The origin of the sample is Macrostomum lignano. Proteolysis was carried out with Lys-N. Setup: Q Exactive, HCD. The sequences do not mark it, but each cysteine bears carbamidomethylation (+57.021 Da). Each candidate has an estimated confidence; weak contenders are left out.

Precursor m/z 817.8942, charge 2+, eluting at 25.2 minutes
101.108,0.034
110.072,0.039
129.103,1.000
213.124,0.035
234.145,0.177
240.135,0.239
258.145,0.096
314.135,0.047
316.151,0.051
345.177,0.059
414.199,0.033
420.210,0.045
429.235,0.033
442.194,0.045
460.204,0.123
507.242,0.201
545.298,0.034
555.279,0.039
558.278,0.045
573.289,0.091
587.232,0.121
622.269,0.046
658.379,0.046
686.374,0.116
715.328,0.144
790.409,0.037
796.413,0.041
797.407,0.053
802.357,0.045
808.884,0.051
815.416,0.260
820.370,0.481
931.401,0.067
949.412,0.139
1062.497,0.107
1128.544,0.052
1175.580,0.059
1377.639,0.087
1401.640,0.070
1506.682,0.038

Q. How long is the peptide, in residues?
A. Its length is 15 residues.

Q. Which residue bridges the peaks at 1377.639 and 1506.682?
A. The residue matching the gap of 129.043 is glutamate (E), residue mass 129.043.

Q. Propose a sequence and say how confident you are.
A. KESDLLEPTDSGEKS (0.99)

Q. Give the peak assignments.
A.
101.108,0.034 [a(1)]
110.072,0.039 [?]
129.103,1.000 [?]
213.124,0.035 [?]
234.145,0.177 [y(2)]
240.135,0.239 [b(2)-H2O]
258.145,0.096 [b(2)]
314.135,0.047 [int PTD]
316.151,0.051 [int SDL]
345.177,0.059 [b(3)]
414.199,0.033 [?]
420.210,0.045 [y(4)]
429.235,0.033 [int SDLL]
442.194,0.045 [b(4)-H2O]
460.204,0.123 [b(4)]
507.242,0.201 [y(5)]
545.298,0.034 [a(5)]
555.279,0.039 [b(5)-H2O]
558.278,0.045 [?]
573.289,0.091 [b(5)]
587.232,0.121 [int PTDSGE]
622.269,0.046 [y(6)]
658.379,0.046 [a(6)]
686.374,0.116 [b(6)]
715.328,0.144 [?]
790.409,0.037 [?]
796.413,0.041 [?]
797.407,0.053 [b(7)-H2O]
802.357,0.045 [y(8)-H2O]
808.884,0.051 [prec-H2O++]
815.416,0.260 [b(7)]
820.370,0.481 [y(8)]
931.401,0.067 [y(9)-H2O]
949.412,0.139 [y(9)]
1062.497,0.107 [y(10)]
1128.544,0.052 [b(10)]
1175.580,0.059 [y(11)]
1377.639,0.087 [y(13)]
1401.640,0.070 [b(13)]
1506.682,0.038 [y(14)]

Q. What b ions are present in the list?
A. b2, b3, b4, b5, b6, b7, b10 and b13.

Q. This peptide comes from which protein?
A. Rab GDP dissociation inhibitor (A0A1I8FHG1), residues 306 to 320; the same sequence is also encoded elsewhere (other genes: 3).

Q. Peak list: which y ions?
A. y2, y4, y5, y6, y8, y9, y10, y11, y13 and y14.